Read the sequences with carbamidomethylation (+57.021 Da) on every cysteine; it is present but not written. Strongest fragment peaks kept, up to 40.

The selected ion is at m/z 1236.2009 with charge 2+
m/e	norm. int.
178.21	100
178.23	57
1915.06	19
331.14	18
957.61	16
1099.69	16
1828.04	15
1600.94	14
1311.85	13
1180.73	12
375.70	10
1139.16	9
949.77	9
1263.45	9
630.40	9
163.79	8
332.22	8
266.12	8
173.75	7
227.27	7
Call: IGCLLSGGLDSSLVAATLLK[GG]QLK (high)
Modifications: a diglycine remnant of ubiquitin on K20; Precursor error: +1.8 ppm; Share of listed intensity explained: 36%; Source protein: Asparagine synthetase [glutamine-hydrolyzing] (ASNS, P08243); Protein positions: 253-275; Species: Homo sapiens; Observed mass: 2470.387 Da; Order not shown by the fragments: I1-C3, G7-L9, D10-S12, L13-V14, T17-L19, K20-K23
Peak identities: 331.14 (b3) | 630.40 (y4) | 957.61 (y7) | 1099.69 (y9) | 1180.73 (y10-H2O) | 1311.85 (y11) | 1600.94 (y14) | 1828.04 (y17) | 1915.06 (y18)

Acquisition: The sample material stems from Homo sapiens. Conditions of this sample: strain: HEK293T; material: cells; genotype: mysterin RING finger mutant (H4014N) overexpression; extract: K-ε-GG ubiquitin remnant peptide enrichment. Proteolytic enzyme: trypsin. Instrument: Orbitrap Fusion Lumos; fragmentation: HCD.